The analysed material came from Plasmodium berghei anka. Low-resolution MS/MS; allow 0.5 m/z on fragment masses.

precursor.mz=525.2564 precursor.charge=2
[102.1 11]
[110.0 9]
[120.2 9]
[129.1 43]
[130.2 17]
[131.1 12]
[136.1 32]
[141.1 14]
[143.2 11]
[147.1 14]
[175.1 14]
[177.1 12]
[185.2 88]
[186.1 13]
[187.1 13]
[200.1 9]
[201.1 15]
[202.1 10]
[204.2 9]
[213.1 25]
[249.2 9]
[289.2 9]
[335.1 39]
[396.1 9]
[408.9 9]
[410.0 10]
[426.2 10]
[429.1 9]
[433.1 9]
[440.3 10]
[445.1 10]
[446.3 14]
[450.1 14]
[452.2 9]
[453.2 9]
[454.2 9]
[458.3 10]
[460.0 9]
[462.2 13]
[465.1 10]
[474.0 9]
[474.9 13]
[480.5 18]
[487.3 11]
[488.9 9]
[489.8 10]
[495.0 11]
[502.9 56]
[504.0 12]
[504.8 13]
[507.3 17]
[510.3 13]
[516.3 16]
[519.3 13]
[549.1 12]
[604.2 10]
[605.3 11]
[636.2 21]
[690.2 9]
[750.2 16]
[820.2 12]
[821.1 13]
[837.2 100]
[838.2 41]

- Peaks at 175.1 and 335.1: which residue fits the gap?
  The two peaks differ by 160.0; this matches cysteine (C) with carbamidomethylation, residue mass 160.0.

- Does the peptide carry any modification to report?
  Yes, it carries carbamidomethylation on C8.

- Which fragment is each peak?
  175.1: y1 +R
335.1: y2 +C(cam)
450.1: y3 +D
549.1: y4 +V
636.2: y5 +S
750.2: y6 +N
837.2: y7 +S
213.1: b2 +VI
433.1: y3-NH3
185.2: a2
516.3: prec-H2O(2+)
838.2: y7 iso1

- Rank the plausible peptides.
  VISNSVDC(cam)R
Match confidence: 99%

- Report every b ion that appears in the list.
  b2.